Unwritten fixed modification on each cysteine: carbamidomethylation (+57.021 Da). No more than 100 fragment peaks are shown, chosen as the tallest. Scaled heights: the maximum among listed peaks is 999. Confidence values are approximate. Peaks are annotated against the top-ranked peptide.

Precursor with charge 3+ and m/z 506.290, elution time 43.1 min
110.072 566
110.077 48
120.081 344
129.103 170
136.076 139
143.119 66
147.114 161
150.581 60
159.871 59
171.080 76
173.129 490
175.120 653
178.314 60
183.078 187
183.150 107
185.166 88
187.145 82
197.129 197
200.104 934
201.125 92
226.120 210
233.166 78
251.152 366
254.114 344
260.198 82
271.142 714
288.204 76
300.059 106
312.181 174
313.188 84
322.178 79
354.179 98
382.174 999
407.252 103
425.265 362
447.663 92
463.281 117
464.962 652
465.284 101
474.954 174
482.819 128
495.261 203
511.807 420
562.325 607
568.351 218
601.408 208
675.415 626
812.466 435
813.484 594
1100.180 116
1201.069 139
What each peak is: [(110.072, "H immonium"), (175.120, "y(1)+"), (183.078, "b(2)+"), (200.104, "int(AQ)"), (226.120, "a(3)+"), (251.152, "int(LH)"), (254.114, "b(3)+"), (271.142, "int(AAQ)"), (312.181, "y(2)+"), (313.188, "int(AQL)"), (354.179, "a(4)+"), (382.174, "b(4)+"), (407.252, "y(3)-H2O+"), (425.265, "y(3)+"), (463.281, "y(7)++"), (495.261, "b(5)+"), (511.807, "y(8)++"), (562.325, "y(4)+"), (568.351, "y(9)++"), (675.415, "y(5)+"), (812.466, "y(6)+")]
Candidate: [Gln->pyro-Glu]-QAAQLPLHLHLHR
Confidence: 99%
Modified residues: cyclisation to pyroglutamate on the N-terminus; Calculated mass: 1515.8423 Da; Matched intensity: 63%; Backbone bonds with an ion: 11 of 12; Protein match: Mitochondrial mRNA pseudouridine synthase RPUSD3 (RPUSD3, Q6P087); Position in protein: 304-316; Observed mass: 1515.848 Da

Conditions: The sample originates from Homo sapiens. Fragmentation was done with HCD.